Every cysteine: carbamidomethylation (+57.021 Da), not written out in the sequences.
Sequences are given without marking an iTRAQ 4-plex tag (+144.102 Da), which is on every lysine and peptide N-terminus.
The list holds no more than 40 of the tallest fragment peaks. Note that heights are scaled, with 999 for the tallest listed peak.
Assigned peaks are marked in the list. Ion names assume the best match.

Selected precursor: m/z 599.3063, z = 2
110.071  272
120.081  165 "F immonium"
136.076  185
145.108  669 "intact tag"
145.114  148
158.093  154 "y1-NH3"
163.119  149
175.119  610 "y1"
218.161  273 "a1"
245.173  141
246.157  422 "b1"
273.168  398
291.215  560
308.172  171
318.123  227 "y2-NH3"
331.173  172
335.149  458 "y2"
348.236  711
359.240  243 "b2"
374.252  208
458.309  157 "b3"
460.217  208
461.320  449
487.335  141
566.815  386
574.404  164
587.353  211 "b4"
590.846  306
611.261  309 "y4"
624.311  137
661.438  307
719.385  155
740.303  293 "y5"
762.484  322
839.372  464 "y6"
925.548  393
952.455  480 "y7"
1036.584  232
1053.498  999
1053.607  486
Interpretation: TIVEFECR
Match probability: 99%
Formula: C49[13C]3H84N13[15N]O16S
Monoisotopic mass: 1196.5981 Da
Error: -0.1 ppm
Intensity explained: 40%
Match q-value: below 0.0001
Source protein: CXXC motif containing zinc binding protein (Czib, Q8BHG2)
Protein's organism: Mus musculus

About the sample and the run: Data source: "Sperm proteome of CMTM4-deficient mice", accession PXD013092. The biological material was derived from Mus musculus. Conditions of this sample: material: sperm; itraq mix: Cmtm4 knockout and wild type. Proteolytic enzyme: trypsin. Source instrument: Q Exactive.